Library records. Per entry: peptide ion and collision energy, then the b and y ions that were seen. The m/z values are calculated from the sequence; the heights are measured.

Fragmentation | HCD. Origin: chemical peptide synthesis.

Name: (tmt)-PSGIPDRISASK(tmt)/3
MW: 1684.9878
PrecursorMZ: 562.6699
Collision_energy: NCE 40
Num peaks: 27
376.28 330 y(1)
414.26 130 b(2)
445.78 769 y(6)++
463.31 440 y(2)
471.28 639 b(3)
476.77 190 b(7)++
503.30 30 y(7)++
533.32 90 b(8)++
534.34 300 y(3)
551.82 160 y(8)++
576.83 30 b(9)++
584.36 999 b(4)
608.37 40 y(9)++
612.35 40 b(10)++
621.38 809 y(4)
636.88 90 y(10)++
655.87 50 b(11)++
680.39 130 y(11)++
681.41 50 b(5)
734.46 430 y(5)
796.44 370 b(6)
890.56 40 y(6)
952.54 10 b(7)
1005.59 20 y(7)
1102.64 110 y(8)
1272.75 20 y(10)
1359.78 50 y(11)

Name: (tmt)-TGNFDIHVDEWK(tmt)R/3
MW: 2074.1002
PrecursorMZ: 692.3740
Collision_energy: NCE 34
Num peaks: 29
175.12 250 y(1)
331.22 100 b(1)
359.73 170 y(3)++
388.24 30 b(2)
424.25 899 y(4)++
481.77 40 y(5)++
502.28 80 b(3)
507.76 200 b(7)++
531.30 60 y(6)++
557.30 60 b(8)++
599.83 210 y(7)++
614.81 100 b(9)++
649.35 80 b(4)
656.37 999 y(8)++
679.33 70 b(10)++
713.89 60 y(9)++
718.46 30 y(3)
764.38 959 b(5)
787.42 30 y(10)++
844.44 40 y(11)++
847.50 100 y(4)
872.95 140 y(12)++
877.46 310 b(6)
951.00 200 b(12)++
962.53 80 y(5)
1014.52 30 b(7)
1061.59 110 y(6)
1198.65 40 y(7)
1228.62 140 b(9)

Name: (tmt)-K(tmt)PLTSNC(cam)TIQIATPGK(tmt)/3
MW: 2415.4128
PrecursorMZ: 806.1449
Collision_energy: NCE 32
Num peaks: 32
265.68 70 y(3)++
294.22 30 b(1)++
316.20 20 y(4)++
376.28 130 y(1)
433.30 80 y(2)
449.81 30 b(4)++
493.33 20 b(5)++
530.35 959 y(3)
550.35 60 b(6)++
587.43 180 b(1)
630.36 240 b(7)++
631.40 380 y(4)
659.37 50 y(10)++
680.89 649 b(8)++
702.43 539 y(5)
716.40 10 y(11)++
737.43 490 b(9)++
801.46 999 b(10)++
815.52 240 y(6)
858.00 250 b(11)++
893.52 150 b(12)++
898.61 30 b(4)
943.58 180 y(7)
944.04 50 b(13)++
1056.66 50 y(8)
1099.69 30 b(6)
1157.71 10 y(9)
1259.72 20 b(7)
1317.74 10 y(10)
1360.77 50 b(8)
1473.85 60 b(9)
1601.91 10 b(10)

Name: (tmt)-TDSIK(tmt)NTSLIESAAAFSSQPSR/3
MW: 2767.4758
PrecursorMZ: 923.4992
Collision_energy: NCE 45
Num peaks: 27
175.12 529 y(1)
331.22 260 b(1)
359.20 450 y(3)
446.24 999 b(2)
487.26 70 y(4)
502.31 130 b(5)++
533.28 589 b(3)
559.33 250 b(6)++
574.29 180 y(5)
609.86 290 b(7)++
646.36 250 b(4)
653.37 629 b(8)++
661.33 160 y(6)
709.92 360 b(9)++
766.46 170 b(10)++
808.39 130 y(7)
830.98 160 b(11)++
874.50 120 b(12)++
879.43 170 y(8)
945.53 90 b(14)++
950.47 160 y(9)
1021.51 140 y(10)
1108.54 300 y(11)
1117.66 90 b(6)
1237.58 190 y(12)
1350.66 110 y(13)
1463.75 70 y(14)

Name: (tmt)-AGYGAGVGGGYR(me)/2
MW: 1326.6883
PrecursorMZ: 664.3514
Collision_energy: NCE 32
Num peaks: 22
189.13 999 y(1)
301.21 869 b(1)
352.20 40 y(2)
358.23 400 b(2)
409.22 30 y(3)
466.24 60 y(4)
521.29 519 b(3)
523.26 240 y(5)
578.31 280 b(4)
622.33 100 y(6)
649.35 350 b(5)
679.35 310 y(7)
706.37 509 b(6)
750.39 150 y(8)
805.44 490 b(7)
807.41 470 y(9)
862.46 190 b(8)
919.48 160 b(9)
970.47 150 y(10)
976.50 440 b(10)
1027.50 579 y(11)
1139.57 390 b(11)

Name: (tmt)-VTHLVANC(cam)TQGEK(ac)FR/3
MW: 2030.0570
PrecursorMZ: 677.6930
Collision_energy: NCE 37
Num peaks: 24
175.12 150 y(1)
284.18 749 b(3)++
322.19 70 y(2)
329.24 100 b(1)
340.72 549 b(4)++
390.25 170 b(5)++
425.77 90 b(6)++
430.29 280 b(2)
482.79 80 b(7)++
492.29 120 y(3)
562.81 20 b(8)++
567.35 999 b(3)
621.34 40 y(4)
678.36 350 y(5)
680.43 230 b(4)
779.50 110 b(5)
806.42 150 y(6)
850.53 40 b(6)
907.46 190 y(7)
964.58 20 b(7)
1067.49 90 y(8)
1181.54 140 y(9)
1252.57 160 y(10)
1351.64 40 y(11)

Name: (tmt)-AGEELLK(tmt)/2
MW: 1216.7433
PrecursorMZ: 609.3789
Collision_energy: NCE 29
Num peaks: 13
301.21 689 b(1)
358.23 150 b(2)
376.28 999 y(1)
459.28 40 y(6)++
487.27 649 b(3)
489.36 420 y(2)
602.44 639 y(3)
616.31 649 b(4)
729.40 529 b(5)
731.49 529 y(4)
842.48 639 b(6)
860.53 260 y(5)
917.55 629 y(6)

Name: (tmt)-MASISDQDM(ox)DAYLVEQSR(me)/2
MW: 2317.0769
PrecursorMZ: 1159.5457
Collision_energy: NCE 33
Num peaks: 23
189.13 250 y(1)
276.17 60 y(2)
361.21 599 b(1)
404.23 300 y(3)
432.25 569 b(2)
519.28 599 b(3)
533.27 240 y(4)
632.36 729 b(4)
719.40 280 b(5)
745.42 190 y(6)
834.42 999 b(6)
908.48 150 y(7)
962.48 250 b(7)
979.52 869 y(8)
1077.51 589 b(8)
1094.55 140 y(9)
1241.58 190 y(10)
1339.57 210 b(10)
1356.61 50 y(11)
1410.61 80 b(11)
1484.67 160 y(12)
1573.67 90 b(12)
1686.73 200 y(14)

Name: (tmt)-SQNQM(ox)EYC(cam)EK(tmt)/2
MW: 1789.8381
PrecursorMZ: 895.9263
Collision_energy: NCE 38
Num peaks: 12
317.20 577 b(1)
376.28 999 y(1)
445.26 520 b(2)
505.32 380 y(2)
559.30 591 b(3)
665.35 591 y(3)
687.36 676 b(4)
828.41 999 y(4)
957.45 324 y(5)
963.44 98 b(6)
1126.50 56 b(7)
1415.58 56 b(9)

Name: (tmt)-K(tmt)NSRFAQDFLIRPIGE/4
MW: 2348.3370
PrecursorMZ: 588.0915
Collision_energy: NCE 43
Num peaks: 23
148.06 190 y(1)
205.08 120 y(2)
294.22 70 b(1)++
315.54 100 b(4)+++
351.24 50 b(2)++
364.56 40 b(5)+++
394.76 70 b(3)++
415.22 170 y(4)
430.93 100 b(7)+++
469.27 999 b(8)+++
472.81 40 b(4)++
518.29 340 b(9)+++
555.99 130 b(10)+++
571.32 190 y(5)
581.86 110 b(6)++
684.40 450 y(6)
703.40 719 b(8)++
776.94 270 b(9)++
797.49 260 y(7)
824.94 50 y(14)++
833.48 180 b(10)++
944.56 320 y(8)
1059.58 110 y(9)

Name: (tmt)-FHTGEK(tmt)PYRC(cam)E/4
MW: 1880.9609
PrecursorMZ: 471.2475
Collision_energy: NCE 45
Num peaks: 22
148.06 30 y(1)
257.65 240 b(2)++
308.09 150 y(2)
308.18 60 b(3)++
336.69 60 b(4)++
362.66 20 y(5)++
377.24 999 b(1)
386.89 20 b(6)+++
401.21 60 b(5)++
464.19 70 y(3)
514.30 240 b(2)
541.29 90 y(6)++
579.84 10 b(6)++
605.81 20 y(7)++
615.35 10 b(3)
627.26 130 y(4)
628.36 10 b(7)++
634.32 70 y(8)++
672.37 20 b(4)
684.84 30 y(9)++
724.31 390 y(5)
801.41 30 b(5)

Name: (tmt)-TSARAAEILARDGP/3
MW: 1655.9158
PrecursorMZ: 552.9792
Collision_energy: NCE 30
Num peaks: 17
116.07 250 y(1)
173.09 250 y(2)
323.20 553 b(4)++
358.72 89 b(5)++
394.23 89 b(6)++
458.76 999 b(7)++
489.29 89 b(3)
515.26 250 y(5)
515.30 232 b(8)++
571.84 357 b(9)++
607.36 464 b(10)++
628.34 678 y(6)
663.86 107 y(13)++
741.43 607 y(7)
870.47 143 y(8)
941.51 107 y(9)
1012.54 196 y(10)

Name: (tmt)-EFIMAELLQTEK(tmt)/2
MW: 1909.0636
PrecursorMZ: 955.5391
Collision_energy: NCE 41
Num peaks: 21
359.21 919 b(1)
376.28 410 y(1)
505.32 190 y(2)
506.28 999 b(2)
606.37 290 y(3)
619.37 689 b(3)
734.42 190 y(4)
750.41 519 b(4)
821.44 380 b(5)
847.51 150 y(5)
950.49 629 b(6)
960.59 80 y(6)
1063.57 240 b(7)
1089.64 50 y(7)
1160.67 60 y(8)
1176.65 70 b(8)
1291.71 50 y(9)
1304.71 20 b(9)
1404.80 10 y(10)
1405.76 10 b(10)
1551.87 10 y(11)